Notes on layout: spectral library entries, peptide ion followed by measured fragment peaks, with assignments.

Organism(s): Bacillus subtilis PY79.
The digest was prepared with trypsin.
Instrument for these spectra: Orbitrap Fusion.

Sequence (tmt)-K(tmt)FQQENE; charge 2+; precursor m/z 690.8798
101.071 0.013 [imm(Q)]
110.072 0.030
120.081 0.011 [imm(F)]
148.061 0.011 [y1]
158.137 0.011
175.119 0.011
176.160 0.029
188.160 0.021
226.083 0.012
228.051 0.011
230.171 0.178 [cleaved tag]
245.078 0.017 [y2-NH3]
247.198 0.015
248.182 0.125
259.266 1.000
262.104 0.016 [y2]
294.219 0.041
317.259 0.016
338.099 0.011
367.753 0.040
376.274 0.019
417.785 0.099
429.304 0.071
430.301 0.040
431.783 0.140
537.823 0.013
546.336 0.110
548.370 0.017
559.435 0.078 [a1]
576.373 0.025
587.430 0.065 [b1]
593.395 0.012
594.844 0.026
603.358 0.021
617.355 0.053 [b6 2+]
625.861 0.012
626.361 0.055
668.372 0.030
673.857 0.012
676.436 0.022
681.876 0.016 [precursor-H2O 2+]
682.369 0.065 [precursor-NH3 2+]
704.431 0.059
706.503 0.102 [a2]
721.459 0.019
722.453 0.016
734.500 0.037 [b2]
751.526 0.013
803.604 0.013
804.497 0.015
805.490 0.013
815.467 0.010
832.490 0.049
834.563 0.021 [a3]
862.557 0.051 [b3]
879.583 0.085
933.540 0.024
934.534 0.027
961.527 0.060
962.625 0.216 [a4]
990.620 0.203 [b4]
1059.539 0.035
1075.575 0.028
1076.565 0.123
1091.666 0.011 [a5]
1093.590 0.015
1094.588 0.037
1119.658 0.195 [b5]
1136.687 0.027
1151.606 0.011
1153.732 0.045
1159.631 0.015
1162.699 0.036
1177.608 0.029
1188.583 0.016
1205.606 0.096
1216.676 0.049 [b6-NH3]
1222.628 0.281
1234.687 0.299
1252.717 0.068
1316.758 0.046
1380.756 0.284 [precursor]
ID confidence: 0.99

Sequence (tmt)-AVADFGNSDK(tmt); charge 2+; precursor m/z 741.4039
176.160 0.037
188.160 0.038
230.171 0.362 [cleaved tag]
259.268 1.000
273.213 0.097 [a1]
301.208 0.207 [b1]
372.282 0.067 [a2]
376.277 0.191 [y1]
400.277 0.134 [b2]
435.293 0.011
471.315 0.057 [b3]
491.305 0.035 [y2]
514.357 0.013
578.337 0.042 [y3]
586.342 0.262 [b4]
591.275 0.010
687.885 0.012
692.380 0.023 [y4]
705.416 0.018 [a5]
733.410 0.044 [b5]
738.341 0.017
749.402 0.060 [y5]
790.432 0.028 [b6]
876.480 0.010 [a7]
896.471 0.128 [y6]
904.476 0.035 [b7]
991.502 0.012 [b8]
1011.498 0.046 [y7]
1082.534 0.065 [y8]
1106.535 0.069 [b9]
1124.548 0.025
1181.602 0.041 [y9]
1216.629 0.011
1252.642 0.022
1305.668 0.015
1306.654 0.051
1323.678 0.217
1463.787 0.021
ID confidence: 0.99